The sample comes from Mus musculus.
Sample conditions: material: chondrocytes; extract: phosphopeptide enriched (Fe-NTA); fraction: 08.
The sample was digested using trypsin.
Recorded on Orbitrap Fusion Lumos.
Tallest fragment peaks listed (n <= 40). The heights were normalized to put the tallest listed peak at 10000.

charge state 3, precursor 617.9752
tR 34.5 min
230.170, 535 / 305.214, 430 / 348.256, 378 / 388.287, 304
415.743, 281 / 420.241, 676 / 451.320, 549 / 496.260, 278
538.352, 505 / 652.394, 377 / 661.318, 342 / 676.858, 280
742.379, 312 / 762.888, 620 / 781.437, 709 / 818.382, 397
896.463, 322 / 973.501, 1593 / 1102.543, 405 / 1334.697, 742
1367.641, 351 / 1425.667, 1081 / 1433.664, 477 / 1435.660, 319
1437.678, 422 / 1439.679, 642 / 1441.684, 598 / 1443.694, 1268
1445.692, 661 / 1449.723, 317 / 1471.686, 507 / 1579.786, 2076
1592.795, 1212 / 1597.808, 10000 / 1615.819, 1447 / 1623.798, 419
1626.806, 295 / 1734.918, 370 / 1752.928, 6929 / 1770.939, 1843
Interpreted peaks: 451.320: y1+ +K(tmtpro); 538.352: y2+ +S; 652.394: y3+ +N; 781.437: y4+ +E; 896.463: y5+ +D; 420.241: b1+ +(tmtpro)-D; 1334.697: y9-H3PO4+; 973.501: b6-H3PO4+; 1102.543: b7-H3PO4+; 305.214: tag ion
Likeliest peptide: (tmtpro)-DS(ph)RNVDENSK(tmtpro)
Assignment confidence: 90%
Elemental formula: C60[13C]14H125N18[15N]4O30P | Monoisotopic mass: 1850.9021 Da | Share of listed intensity explained: 15% | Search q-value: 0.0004 | Protein match: Biorientation of chromosomes in cell division protein 1-like 1 (Bod1l, E9Q6J5) | Organism: Mus musculus | Precursor neutral mass: 1850.904 Da